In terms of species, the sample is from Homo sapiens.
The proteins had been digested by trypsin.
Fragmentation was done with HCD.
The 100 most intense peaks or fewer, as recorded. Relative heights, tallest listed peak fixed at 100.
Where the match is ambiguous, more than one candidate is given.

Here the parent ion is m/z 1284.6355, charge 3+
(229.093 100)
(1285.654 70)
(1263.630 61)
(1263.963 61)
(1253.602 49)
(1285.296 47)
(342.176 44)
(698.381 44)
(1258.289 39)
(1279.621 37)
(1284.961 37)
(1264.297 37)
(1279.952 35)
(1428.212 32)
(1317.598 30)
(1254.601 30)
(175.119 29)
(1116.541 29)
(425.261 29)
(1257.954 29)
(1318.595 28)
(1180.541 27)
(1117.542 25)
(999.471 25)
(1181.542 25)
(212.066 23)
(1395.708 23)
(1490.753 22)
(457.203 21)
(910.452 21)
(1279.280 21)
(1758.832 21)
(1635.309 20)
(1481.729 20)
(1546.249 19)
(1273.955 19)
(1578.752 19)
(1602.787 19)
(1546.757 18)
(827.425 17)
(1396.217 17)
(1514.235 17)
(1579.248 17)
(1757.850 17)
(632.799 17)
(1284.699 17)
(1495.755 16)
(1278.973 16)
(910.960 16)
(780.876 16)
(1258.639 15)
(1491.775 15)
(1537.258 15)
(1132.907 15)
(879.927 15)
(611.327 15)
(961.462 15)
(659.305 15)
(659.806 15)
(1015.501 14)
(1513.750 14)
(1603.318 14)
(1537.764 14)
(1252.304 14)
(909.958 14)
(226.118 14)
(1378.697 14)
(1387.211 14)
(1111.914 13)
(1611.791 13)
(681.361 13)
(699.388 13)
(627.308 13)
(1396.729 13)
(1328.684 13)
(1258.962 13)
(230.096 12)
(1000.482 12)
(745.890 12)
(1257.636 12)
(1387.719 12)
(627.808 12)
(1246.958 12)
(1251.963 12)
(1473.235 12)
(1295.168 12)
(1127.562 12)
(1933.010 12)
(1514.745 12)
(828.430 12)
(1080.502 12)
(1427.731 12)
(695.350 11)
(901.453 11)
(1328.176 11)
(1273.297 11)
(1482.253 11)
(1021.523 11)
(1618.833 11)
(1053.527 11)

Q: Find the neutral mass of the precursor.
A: 3850.885 Da, calculated as (m/z − 1.00728) × 3.

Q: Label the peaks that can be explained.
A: y1 +R 175.119 | y3 +HI 425.261 | y9 1180.541 | y10 +H 1317.598 | y10++ 659.305 | b2 +NN 229.093 | b3 +I 342.176 | b4 +D 457.203 | b6 +KL 698.381 | b7 +E 827.425 | b9 +GD 999.471 | b11++ +HQ 632.799 | b13 +LI 1490.753 | b13++ 745.890 | b14 +Q 1618.833 | b16++ +EA 909.958 | y8-CH4SO 1015.501 | y9-CH4SO 1116.541 | y10-CH4SO 1253.602 | y10-CH4SO++ 627.308 | b2-NH3 212.066 | b6-NH3 681.361 | b16-NH3++ 901.453 | b23-NH3++ 1328.176 | b24-NH3++ 1378.697 | precursor-NH3+++ 1278.973 | b2 isotope 230.096 | y10-CH4SO++ isotope 627.808 | y10++ isotope 659.806 | b6 isotope 699.388 | b7 isotope 828.430 | b16++ isotope 910.452 | b16++ 2nd isotope 910.960 | b9 isotope 1000.482 | y9-CH4SO isotope 1117.542 | y9 isotope 1181.542 | y10-CH4SO isotope 1254.601 | y10 isotope 1318.595 | b23-NH3++ isotope 1328.684

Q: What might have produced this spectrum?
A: NNIDKLEGDHQLIQEALVFDNKHTNYTM[+15.9949]EHIR
Probability correct: 99%

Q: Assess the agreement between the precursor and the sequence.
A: A theoretical m/z of 1284.6305 puts the error at +3.9 ppm.